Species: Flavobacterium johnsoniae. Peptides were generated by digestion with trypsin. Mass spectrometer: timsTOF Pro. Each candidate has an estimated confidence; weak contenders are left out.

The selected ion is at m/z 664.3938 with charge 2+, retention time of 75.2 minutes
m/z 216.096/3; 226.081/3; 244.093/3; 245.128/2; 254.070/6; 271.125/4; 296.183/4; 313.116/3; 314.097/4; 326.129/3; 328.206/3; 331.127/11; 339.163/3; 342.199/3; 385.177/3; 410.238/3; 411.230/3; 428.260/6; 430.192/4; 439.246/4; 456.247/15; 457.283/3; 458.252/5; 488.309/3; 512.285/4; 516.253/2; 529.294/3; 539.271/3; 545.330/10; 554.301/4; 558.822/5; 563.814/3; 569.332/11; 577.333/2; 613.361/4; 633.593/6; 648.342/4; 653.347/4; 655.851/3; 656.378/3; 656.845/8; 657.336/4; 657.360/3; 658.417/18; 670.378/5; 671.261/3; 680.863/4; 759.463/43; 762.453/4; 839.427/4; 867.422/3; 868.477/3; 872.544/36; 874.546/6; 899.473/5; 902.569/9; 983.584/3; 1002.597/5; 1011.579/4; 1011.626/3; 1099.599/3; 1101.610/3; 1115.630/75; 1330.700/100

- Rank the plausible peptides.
  LVNEITIGDLIK 99%

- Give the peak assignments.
  488.309 is y4 | 545.330 is y5 | 658.417 is y6 | 759.463 is y7 | 872.544 is y8 | 1115.630 is y10 | 456.247 is b4 | 569.332 is b5 | 670.378 is b6 | 428.260 is y8-NH3++ | 983.584 is y9-H2O | 653.347 is b6-NH3 | 226.081 is int NE-H2O | 244.093 is int NE

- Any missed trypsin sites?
  It has none.